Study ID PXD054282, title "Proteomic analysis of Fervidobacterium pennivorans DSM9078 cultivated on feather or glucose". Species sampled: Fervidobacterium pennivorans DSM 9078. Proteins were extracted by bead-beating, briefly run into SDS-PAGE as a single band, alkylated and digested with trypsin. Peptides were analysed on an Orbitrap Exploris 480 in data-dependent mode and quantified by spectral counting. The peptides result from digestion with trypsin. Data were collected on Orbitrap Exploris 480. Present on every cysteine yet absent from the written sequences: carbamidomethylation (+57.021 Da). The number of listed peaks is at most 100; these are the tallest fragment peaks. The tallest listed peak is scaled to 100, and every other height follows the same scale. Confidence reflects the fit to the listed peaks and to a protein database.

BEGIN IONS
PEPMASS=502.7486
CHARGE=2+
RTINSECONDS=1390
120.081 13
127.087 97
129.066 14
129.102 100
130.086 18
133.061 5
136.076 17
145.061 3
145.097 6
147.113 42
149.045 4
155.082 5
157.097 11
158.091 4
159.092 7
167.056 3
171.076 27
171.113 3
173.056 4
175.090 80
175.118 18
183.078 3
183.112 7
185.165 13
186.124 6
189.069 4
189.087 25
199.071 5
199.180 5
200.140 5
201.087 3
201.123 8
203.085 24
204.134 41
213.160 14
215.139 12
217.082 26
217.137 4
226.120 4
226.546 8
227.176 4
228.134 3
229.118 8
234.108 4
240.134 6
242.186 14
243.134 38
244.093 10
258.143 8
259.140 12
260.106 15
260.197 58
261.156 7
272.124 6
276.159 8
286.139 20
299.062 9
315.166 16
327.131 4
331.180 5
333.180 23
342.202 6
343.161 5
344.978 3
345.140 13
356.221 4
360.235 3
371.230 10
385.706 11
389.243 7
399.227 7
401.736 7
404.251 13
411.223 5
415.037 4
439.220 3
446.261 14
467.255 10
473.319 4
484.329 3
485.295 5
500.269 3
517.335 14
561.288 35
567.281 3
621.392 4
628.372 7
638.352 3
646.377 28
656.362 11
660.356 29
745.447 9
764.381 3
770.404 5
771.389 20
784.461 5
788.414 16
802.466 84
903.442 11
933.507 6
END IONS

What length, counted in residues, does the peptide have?
The peptide is 9 residues long.

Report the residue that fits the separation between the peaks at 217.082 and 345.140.
The peaks are 128.058 apart, matching glutamine (Q) with residue mass 128.059.

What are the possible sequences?
TDQVDIEGK
Match confidence: high, 99%

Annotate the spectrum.
129.102: y1-H2O+; 130.086: y1-NH3+; 147.113: y1+; 186.124: y2-H2O+; 189.087: a2+; 199.071: b2-H2O+; 204.134: y2+; 217.082: b2+; 315.166: y3-H2O+; 327.131: b3-H2O+; 333.180: y3+; 343.161: internal DQV; 345.140: b3+; 385.706: y7-H2O++; 446.261: y4+; 561.288: y5+; 660.356: y6+; 770.404: y7-H2O+; 771.389: y7-NH3+; 788.414: y7+; 903.442: y8+

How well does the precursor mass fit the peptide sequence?
Theoretical m/z 502.7484; mass error +0.4 ppm.